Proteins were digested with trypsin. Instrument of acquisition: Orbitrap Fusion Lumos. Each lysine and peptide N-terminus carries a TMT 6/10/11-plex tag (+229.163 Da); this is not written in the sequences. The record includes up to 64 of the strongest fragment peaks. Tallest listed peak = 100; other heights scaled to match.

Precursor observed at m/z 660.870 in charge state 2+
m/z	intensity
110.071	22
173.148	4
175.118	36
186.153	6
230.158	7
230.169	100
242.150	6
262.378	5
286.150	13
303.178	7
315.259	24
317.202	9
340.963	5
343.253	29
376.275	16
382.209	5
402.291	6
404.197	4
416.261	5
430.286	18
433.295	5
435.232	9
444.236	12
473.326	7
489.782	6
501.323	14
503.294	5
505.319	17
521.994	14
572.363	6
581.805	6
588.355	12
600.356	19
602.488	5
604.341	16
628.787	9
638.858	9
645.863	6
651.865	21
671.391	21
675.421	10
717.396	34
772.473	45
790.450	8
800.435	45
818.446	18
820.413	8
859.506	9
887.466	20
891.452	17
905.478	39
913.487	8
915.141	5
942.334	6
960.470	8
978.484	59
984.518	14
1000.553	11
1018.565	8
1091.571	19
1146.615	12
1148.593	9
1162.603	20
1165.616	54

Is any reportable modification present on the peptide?
No reportable modification.

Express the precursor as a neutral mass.
It is 1319.725 Da, since (m/z − 1.00728) × 2 gives that value.

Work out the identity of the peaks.
175.118  y1
303.178  y2
416.261  y3
503.294  y4
604.341  y5
820.413  y7
891.452  y8
978.484  y9
343.253  b1
430.286  b2
501.323  b3
588.355  b4
717.396  b5
818.446  b6
905.478  b7
1018.565  b8
1146.615  b9
286.150  y2-NH3
960.470  y9-H2O
800.435  b6-H2O
887.466  b7-H2O
1000.553  b8-H2O
315.259  a1
402.291  a2
473.326  a3
790.450  a6
651.865  p-H2O 2+
242.150  int(LQ)
230.169  whole tag

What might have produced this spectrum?
#1 LSASETSLQR (prob. 99%)

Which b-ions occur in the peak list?
b1, b2, b3, b4, b5, b6, b7, b8 and b9.

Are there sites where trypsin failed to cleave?
No missed cleavages.

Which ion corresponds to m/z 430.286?
At m/z 430.286 the ion is b2, which denotes the first 2 residues (LS), charge 1+.

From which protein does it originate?
Early endosome antigen 1 (EEA1, A0A8C0NIL9), residues 394 to 403; it is shared, with other genes numbering 3.